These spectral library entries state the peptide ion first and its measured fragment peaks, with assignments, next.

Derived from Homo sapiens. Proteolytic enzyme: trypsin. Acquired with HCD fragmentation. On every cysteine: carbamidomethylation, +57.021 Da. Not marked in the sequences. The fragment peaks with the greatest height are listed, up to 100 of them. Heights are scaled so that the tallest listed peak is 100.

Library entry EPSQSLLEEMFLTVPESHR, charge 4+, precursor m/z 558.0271
120.0812; 22 <imm F> / 145.0978; 2 / 146.1389; 1 / 147.1124; 2 / 154.3778; 1 / 173.1287; 7 <SL-CO internal> / 175.1194; 7 <y1> / 187.1445; 2 <LT-CO internal> /
191.9880; 2 / 193.8096; 1 / 197.1285; 4 <VP internal> / 201.1236; 3 <SL internal> / 209.0916; 2 <b2-H2O> / 211.2294; 1 / 215.1394; 8 <LT internal> / 216.0986; 7 <SQ internal> /
227.0067; 2 / 233.0966; 2 <EM-CO internal> / 233.1653; 9 <FL-CO internal> / 241.0816; 4 <EE-H2O internal> / 243.1340; 3 <LE internal> / 250.9902; 2 / 251.1216; 3 <MF-CO internal> / 259.0922; 7 <EE internal> /
261.0905; 2 <EM internal> / 261.1584; 2 <FL internal> / 265.9985; 2 / 279.1156; 2 <MF internal> / 296.1973; 3 / 313.1555; 42 <y5^2> / 344.1973; 9 <FLT-H2O internal> / 362.2077; 3 <FLT internal> /
362.6895; 2 <y6^2> / 390.1390; 2 / 399.2091; 9 <y3> / 403.6426; 3 / 424.1842; 11 <b4-H2O> / 464.9563; 23 / 465.9538; 3 / 469.7566; 2 <y8^2> /
474.3036; 3 / 475.3058; 3 / 485.9261; 2 / 493.2041; 13 / 511.2175; 14 <b5-H2O> / 528.2549; 7 <y4> / 529.2327; 3 <b5> / 543.2902; 3 <y9^2> /
606.2869; 11 / 608.2823; 3 <y5-NH3> / 614.3158; 3 <a6> / 624.2979; 7 <b6-H2O> / 625.3057; 100 <y5> / 642.3104; 10 <b6> / 724.3728; 9 <y6> / 729.4529; 3 /
737.3848; 4 <b7-H2O> / 755.3906; 4 <b7> / 757.8329; 2 / 825.4225; 31 <y7> / 848.4219; 2 / 884.4314; 7 <b8> / 938.5024; 9 <y8> / 1013.4837; 3 <b9> /
1014.4675; 3 / 1085.5823; 4 <y9> / 2212.3652; 3
How sure: 99%

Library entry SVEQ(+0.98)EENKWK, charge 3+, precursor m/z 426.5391
110.0715; 2 / 114.0916; 9 / 118.5794; 1 / 120.0809; 3 / 129.0652; 2 / 129.1026; 21 <y1-H2O> / 130.0863; 10 <y1-NH3> / 131.0817; 2 /
136.0761; 12 / 136.0842; 1 / 138.5806; 1 / 141.1031; 1 / 143.1189; 1 / 145.0319; 3 / 147.1130; 14 <y1> / 155.0821; 2 /
159.1131; 100 <a2> / 162.9319; 1 / 167.0822; 2 / 175.1193; 3 / 187.1079; 16 <b2> / 195.0769; 8 / 201.1229; 3 <VE-CO internal> / 203.1274; 3 /
213.0875; 7 / 226.1187; 7 / 229.1175; 2 <VE internal> / 231.0980; 11 <EQ(+0.98)-CO internal> / 241.0820; 16 <EQ(+0.98)-H2O internal> / 243.1459; 3 <NK internal> / 249.1612; 2 / 259.0930; 8 <EQ(+0.98) internal> /
275.2500; 1 / 284.0086; 3 / 288.1710; 2 <y4^2> / 296.1249; 2 / 305.9904; 7 / 311.9458; 2 / 314.9730; 2 / 316.1667; 2 <y2-NH3> /
328.8604; 2 / 333.1922; 14 <y2> / 343.6819; 2 <y5-H2O^2> / 355.1621; 2 / 370.1237; 3 / 408.2068; 8 <y6-H2O^2> / 412.2105; 2 / 417.2089; 2 <y6^2> /
429.2219; 2 <NKW internal> / 461.2895; 3 <y3> / 472.7269; 4 <y7-H2O^2> / 481.7346; 3 <y7^2> / 528.7437; 8 / 535.2621; 2 / 537.2490; 34 <y8-H2O^2> / 546.2553; 12 <y8^2> /
562.2820; 2 / 575.3257; 6 <y4> / 595.7916; 3 <y9^2> / 669.2891; 2 / 699.3575; 4 / 704.3649; 12 <y5> / 816.3953; 3 <y6-NH3> / 833.4194; 14 <y6> /
962.4509; 3 <y7> / 1018.8790; 2
How sure: 99%

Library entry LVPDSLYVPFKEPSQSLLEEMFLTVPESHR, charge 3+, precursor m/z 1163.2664
175.1191; 6 <y1> / 185.1651; 13 <a2> / 213.0876; 4 <PD internal> / 213.1602; 6 <b2> / 282.1089; 4 <PDS-H2O internal> / 300.1194; 10 <PDS internal> / 312.1808; 2 <y2> / 313.1509; 2 <y5^2> /
364.1879; 3 <SLY internal> / 367.1982; 2 / 373.2238; 4 <PFK internal> / 385.2085; 5 / 395.1925; 7 / 399.2111; 7 <y3> / 413.2043; 9 <PDSL internal> / 445.2424; 2 /
463.2555; 2 <SLYV internal> / 502.2667; 6 <PFKE internal> / 512.2730; 2 <b5> / 526.2886; 3 / 548.2723; 7 / 558.2568; 5 / 576.2662; 21 <PDSLY internal> / 607.3413; 2 <b6-H2O> /
608.2712; 2 <y5-NH3> / 625.3044; 100 <y5> / 647.3391; 6 / 657.3226; 7 / 675.3346; 35 <PDSLYV internal> / 689.3532; 4 / 724.3738; 32 <y6> / 760.4291; 3 <a7> /
770.4093; 5 <b7-H2O> / 774.4059; 4 / 788.4178; 18 <b7> / 814.4100; 3 / 825.4224; 58 <y7> / 830.9365; 2 / 836.4277; 2 / 844.9304; 3 /
845.4321; 3 / 859.4891; 2 <a8> / 869.4815; 2 <b8-H2O> / 883.4304; 2 / 884.4326; 3 / 885.4474; 2 <b16-H2O^2> / 887.4877; 16 <b8> / 894.9697; 2 /
901.4590; 7 / 901.9767; 3 / 938.5062; 35 <y8> / 965.9968; 4 / 996.5167; 3 / 997.5064; 3 / 1007.5570; 2 <b18^2> / 1008.0424; 2 /
1014.5237; 7 / 1030.5164; 11 / 1050.5347; 3 <y18^2> / 1085.5758; 36 <y9> / 1086.8750; 2 / 1087.2272; 2 / 1092.5537; 5 <y28^3> / 1092.8884; 15 <y28^3+i> /
1096.0303; 4 / 1096.5322; 7 / 1127.6074; 8 <b20-H2O^2> / 1136.5914; 4 <b20^2> / 1169.5697; 3 / 1170.0743; 5 <y20-H2O^2> / 1176.6008; 4 / 1179.0905; 2 <y20^2> /
1202.6062; 2 / 1216.6167; 16 <y10> / 1226.6288; 4 / 1256.6555; 7 / 1267.6315; 4 / 1275.6544; 2 <b22^2> / 1276.6552; 3 / 1292.1671; 3 <y22-H2O^2> /
1301.1665; 27 <y22^2> / 1345.6588; 12 <y11> / 1350.6967; 6 <y23^2> / 1385.6958; 9 / 1388.7354; 3 <b12> / 1432.2360; 5 <b25^2> / 1474.7067; 12 <y12> / 1488.7456; 3 <y25^2> /
1489.2670; 2 / 1516.7365; 4 / 1532.7916; 2 / 1533.2578; 2 / 1587.7858; 5 <y13> / 1588.7844; 5 <b28^2> / 1638.3436; 7 <y28^2> / 1663.8187; 3 /
1664.7957; 3 / 1776.8806; 2 / 1777.9104; 2 / 2100.0610; 3 <y18>
How sure: 98%

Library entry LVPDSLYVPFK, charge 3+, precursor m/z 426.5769
119.0497; 2 / 120.0811; 3 <imm F> / 129.1026; 7 <y1-H2O> / 130.0867; 5 <y1-NH3> / 136.0759; 31 <imm Y> / 141.1024; 1 / 147.1131; 16 <y1> / 169.1338; 2 <VP-CO internal> /
173.1284; 2 <SL-CO internal> / 185.0924; 9 <PD-CO internal> / 185.1652; 42 <a2> / 196.1210; 5 <y3^2> / 197.1288; 3 <VP internal> / 201.1234; 2 <SL internal> / 203.0667; 2 <DS internal> / 213.0872; 20 <PD internal> /
213.1599; 13 <b2> / 217.1338; 20 <PF-CO internal> / 230.1139; 1 / 235.1442; 9 <YV-CO internal> / 245.1288; 16 <PF internal> / 249.1600; 1 / 256.1477; 2 / 263.1393; 6 <YV internal> /
272.1239; 1 / 276.1713; 3 <y2-H2O> / 277.1539; 2 <y2-NH3> / 282.1087; 17 <PDS-H2O internal> / 294.1817; 20 <y2> / 296.1966; 2 / 298.1398; 2 <DSL-H2O internal> / 299.1364; 3 /
300.1193; 35 <PDS internal> / 316.1508; 3 <DSL internal> / 317.1460; 2 / 344.1973; 1 <VPF internal> / 346.1770; 1 <SLY-H2O internal> / 364.1872; 4 <SLY internal> / 367.1981; 7 / 373.2238; 4 <y3-H2O> /
385.2080; 7 / 391.2342; 100 <y3> / 395.1930; 11 / 413.2036; 13 <PDSL internal> / 443.2300; 1 / 472.2923; 1 <y4-H2O> / 479.2149; 2 <DSLY internal> / 484.2779; 4 <a5> /
490.3029; 18 <y4> / 494.2621; 2 <b5-H2O> / 498.2930; 2 / 508.2751; 2 / 512.2719; 4 <b5> / 526.2888; 3 / 530.2572; 1 / 533.2851; 4 <y9^2> /
548.2722; 7 / 558.2574; 4 / 576.2665; 8 <PDSLY internal> / 597.3607; 1 <a6> / 607.3464; 2 <b6-H2O> / 625.3554; 3 <b6> / 647.3414; 2 / 653.3661; 15 <y5> /
657.3224; 2 / 671.3386; 1 / 675.3334; 3 <PDSLYV internal> / 689.3515; 2 / 766.4535; 2 <y6> / 788.4209; 1 <b7> / 853.4816; 7 <y7> / 968.5087; 7 <y8>
How sure: 99%